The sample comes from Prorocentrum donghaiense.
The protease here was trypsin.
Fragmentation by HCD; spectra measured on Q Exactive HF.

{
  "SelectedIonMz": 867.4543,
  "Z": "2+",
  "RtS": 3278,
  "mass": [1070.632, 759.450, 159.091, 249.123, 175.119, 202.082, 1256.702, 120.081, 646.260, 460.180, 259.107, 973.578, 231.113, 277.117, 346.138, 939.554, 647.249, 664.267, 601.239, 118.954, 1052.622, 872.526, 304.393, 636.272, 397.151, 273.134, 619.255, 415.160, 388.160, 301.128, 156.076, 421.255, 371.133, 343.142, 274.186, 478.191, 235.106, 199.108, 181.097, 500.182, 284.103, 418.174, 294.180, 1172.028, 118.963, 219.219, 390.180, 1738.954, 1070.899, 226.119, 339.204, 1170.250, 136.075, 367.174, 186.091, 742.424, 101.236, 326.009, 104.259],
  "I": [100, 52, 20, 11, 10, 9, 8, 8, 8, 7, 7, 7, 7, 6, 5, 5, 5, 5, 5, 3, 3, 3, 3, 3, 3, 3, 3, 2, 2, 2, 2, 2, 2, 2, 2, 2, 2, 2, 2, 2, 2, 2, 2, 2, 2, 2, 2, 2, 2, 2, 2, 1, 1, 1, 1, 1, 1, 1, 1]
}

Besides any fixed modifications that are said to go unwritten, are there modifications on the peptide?
No, none.

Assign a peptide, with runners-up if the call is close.
EFSNWPTIPQLFVR (firm)

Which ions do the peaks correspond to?
175.119  y1
274.186  y2
421.255  y3
759.450  y6
872.526  y7
973.578  y8
1070.632  y9
1256.702  y10
277.117  b2
478.191  b4
664.267  b5
742.424  y6-NH3
1052.622  y9-H2O
259.107  b2-H2O
346.138  b3-H2O
460.180  b4-H2O
646.260  b5-H2O
647.249  b5-NH3
249.123  a2
636.272  a5
181.097  int. PT-H2O
199.108  int. PT
202.082  int. SN
226.119  int. PQ
235.106  int. FS
273.134  int. NW-CO
301.128  int. NW
339.204  int. IPQ
388.160  int. SNW
120.081  immonium F
159.091  immonium W

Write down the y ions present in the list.
y1, y2, y3, y6, y7, y8, y9 and y10.

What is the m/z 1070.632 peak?
The peak at m/z 1070.632 comes from y9, that is, the last 9 residues (PTIPQLFVR), charge 1+.

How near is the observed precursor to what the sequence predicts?
Computed m/z 867.4541, giving +0.2 ppm error.